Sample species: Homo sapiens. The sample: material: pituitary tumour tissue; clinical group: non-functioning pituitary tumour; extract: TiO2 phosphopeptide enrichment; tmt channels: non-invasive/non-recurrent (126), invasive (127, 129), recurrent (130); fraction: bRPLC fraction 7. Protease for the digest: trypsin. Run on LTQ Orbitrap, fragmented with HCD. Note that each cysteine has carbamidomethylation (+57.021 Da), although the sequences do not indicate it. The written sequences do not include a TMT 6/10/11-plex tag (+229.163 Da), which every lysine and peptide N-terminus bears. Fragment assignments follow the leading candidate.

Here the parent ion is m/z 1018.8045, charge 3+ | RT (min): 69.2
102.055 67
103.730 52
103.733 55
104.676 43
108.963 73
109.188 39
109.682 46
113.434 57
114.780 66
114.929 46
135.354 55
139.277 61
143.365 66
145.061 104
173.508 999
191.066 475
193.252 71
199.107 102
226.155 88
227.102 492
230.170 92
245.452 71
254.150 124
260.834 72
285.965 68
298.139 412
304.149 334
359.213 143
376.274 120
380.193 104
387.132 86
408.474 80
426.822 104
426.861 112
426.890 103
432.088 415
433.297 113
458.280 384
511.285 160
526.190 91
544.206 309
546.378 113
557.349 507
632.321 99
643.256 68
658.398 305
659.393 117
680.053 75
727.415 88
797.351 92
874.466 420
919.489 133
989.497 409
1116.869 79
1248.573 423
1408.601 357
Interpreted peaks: {"imm E": 102.06, "internal-GS": 145.06, "y2": 191.07, "internal-PE-CO": 199.11, "internal-PE": 227.10, "cleaved tag": 230.17, "internal-PEA": 298.14, "y3": 304.15, "b1": 359.21, "internal-CPE": 387.13, "b2": 458.28, "internal-PEAMD": 544.21, "b3": 557.35, "y7": 632.32, "b4": 658.40, "b5-H2O": 727.42, "b6": 874.47, "b7": 989.50, "b10": 1248.57, "b11": 1408.60}
Best hit: EVVTSEDGSDCPEAMDLGTLSGIGTLDG
P(correct): 0.90
Molecular formula: C122[13C]4H205N30[15N]O52S2; Monoisotopic mass: 3053.3896 Da; Mass error: +0.7 ppm; Peptide ends: one end was not made by the enzyme